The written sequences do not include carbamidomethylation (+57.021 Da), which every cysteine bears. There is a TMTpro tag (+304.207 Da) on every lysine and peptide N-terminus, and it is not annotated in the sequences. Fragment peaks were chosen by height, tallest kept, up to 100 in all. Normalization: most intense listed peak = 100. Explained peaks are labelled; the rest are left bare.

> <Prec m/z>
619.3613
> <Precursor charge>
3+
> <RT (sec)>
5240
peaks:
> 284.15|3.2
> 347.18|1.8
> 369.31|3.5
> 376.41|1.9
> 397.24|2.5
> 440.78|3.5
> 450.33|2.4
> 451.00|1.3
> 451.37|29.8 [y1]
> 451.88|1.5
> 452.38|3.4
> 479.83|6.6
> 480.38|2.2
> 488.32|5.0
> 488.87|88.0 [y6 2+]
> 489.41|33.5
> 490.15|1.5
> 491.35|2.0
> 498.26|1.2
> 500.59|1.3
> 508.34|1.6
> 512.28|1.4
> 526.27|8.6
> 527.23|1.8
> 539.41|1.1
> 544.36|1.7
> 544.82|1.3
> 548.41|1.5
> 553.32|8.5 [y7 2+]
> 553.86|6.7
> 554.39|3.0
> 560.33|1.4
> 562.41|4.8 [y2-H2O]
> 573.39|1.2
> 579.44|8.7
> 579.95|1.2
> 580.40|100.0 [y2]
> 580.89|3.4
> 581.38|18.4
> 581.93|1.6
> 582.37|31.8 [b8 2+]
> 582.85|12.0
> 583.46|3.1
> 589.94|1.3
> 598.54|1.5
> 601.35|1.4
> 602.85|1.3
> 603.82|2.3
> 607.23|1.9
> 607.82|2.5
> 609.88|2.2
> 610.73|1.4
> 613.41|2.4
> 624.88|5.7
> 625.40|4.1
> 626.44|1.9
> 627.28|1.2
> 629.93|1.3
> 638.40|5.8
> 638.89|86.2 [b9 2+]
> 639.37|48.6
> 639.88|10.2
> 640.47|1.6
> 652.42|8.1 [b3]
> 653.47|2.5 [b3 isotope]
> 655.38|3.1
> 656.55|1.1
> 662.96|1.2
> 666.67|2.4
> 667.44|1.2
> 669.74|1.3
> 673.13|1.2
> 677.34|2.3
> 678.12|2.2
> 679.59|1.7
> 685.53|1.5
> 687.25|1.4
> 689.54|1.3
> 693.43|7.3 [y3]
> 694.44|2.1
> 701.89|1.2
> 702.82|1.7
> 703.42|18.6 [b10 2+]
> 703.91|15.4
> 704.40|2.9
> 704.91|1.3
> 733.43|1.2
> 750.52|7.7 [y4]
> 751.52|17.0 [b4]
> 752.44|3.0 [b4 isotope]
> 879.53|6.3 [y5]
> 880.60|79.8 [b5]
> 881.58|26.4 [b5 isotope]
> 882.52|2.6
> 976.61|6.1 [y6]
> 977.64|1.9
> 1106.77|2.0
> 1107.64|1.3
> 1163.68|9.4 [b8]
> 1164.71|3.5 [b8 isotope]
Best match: SFLVEPEGIEK, 99%
Mods: only the fixed ones | Formula: C73[13C]14H140N14[15N]4O25 | Calculated monoisotopic mass: 1855.0588 Da | Intensity explained: 64% | Cleavages seen: 8 of 10 | Protein match: Ovostatin homolog 2-like (LOC722305, F6TLI5) | Position in protein: 849-859 | Neutral mass: 1855.062 Da | Order not fixed by the main ion series: S1-L3

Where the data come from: The material is from Macaca mulatta. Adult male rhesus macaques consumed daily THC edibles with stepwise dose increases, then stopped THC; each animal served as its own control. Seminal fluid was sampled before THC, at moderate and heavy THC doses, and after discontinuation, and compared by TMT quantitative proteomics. Experimental condition: run type: fraction series; material: seminal fluid; mixed conditions: pre-THC, moderate THC, heavy THC and post-discontinuation samples plus pooled reference. Enzymatic digestion was performed using trypsin. Instrument | Orbitrap Fusion. Low-resolution MS/MS; allow 0.5 m/z on fragment masses.